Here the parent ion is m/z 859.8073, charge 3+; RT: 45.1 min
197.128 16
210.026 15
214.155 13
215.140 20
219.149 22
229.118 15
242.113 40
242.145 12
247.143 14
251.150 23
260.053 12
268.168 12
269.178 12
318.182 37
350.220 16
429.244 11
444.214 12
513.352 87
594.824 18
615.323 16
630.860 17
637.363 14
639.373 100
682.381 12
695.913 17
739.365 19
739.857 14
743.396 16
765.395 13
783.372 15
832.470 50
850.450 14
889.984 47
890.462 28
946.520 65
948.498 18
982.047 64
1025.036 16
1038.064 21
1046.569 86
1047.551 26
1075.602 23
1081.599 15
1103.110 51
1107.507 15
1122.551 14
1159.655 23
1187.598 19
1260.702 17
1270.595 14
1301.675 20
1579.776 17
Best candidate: GTTLLEALDC(+57.02)ILPPTRPTDKPLR
Assignment confidence: 99%
Modified residues: carbamidomethylation on C10
Chemical formula: C113H193N31O35S
Theoretical neutral mass: 2576.3996 Da
Precursor mass error: +0.2 ppm
Matched intensity: 57%
Backbone bonds with an ion: 11 of 22
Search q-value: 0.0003
Neutral mass: 2576.400 Da
Specificity: one end was not made by the enzyme
Fragment matches: y11^2 (639.373); y4 (513.352); y18^2 (1046.569); y16^2 (946.520); y17^2 (982.047); y19^2 (1103.110); y14^2 (832.470); y15^2 (889.984); b3-H2O (242.113); y20^2 (1159.655); y18-NH3^2 (1038.064); int(TL) (215.140); b11 (1187.598); y11-NH3^2 (630.860); y22^2 (1260.702); y12^2 (695.913); int(TL-H2O) (197.128); int(LD) (229.118)

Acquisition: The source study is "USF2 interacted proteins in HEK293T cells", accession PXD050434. The sample was obtained from Homo sapiens. The sample: strain: HEK293T; material: cells; genotype: overexpression of GFP-USF2; treatment: GFP-Trap pull-down (bait GFP-USF2); extract: GFP-Trap eluate. Peptides were generated by digestion with trypsin. Note that the data were acquired on Orbitrap Exploris 240 with HCD fragmentation.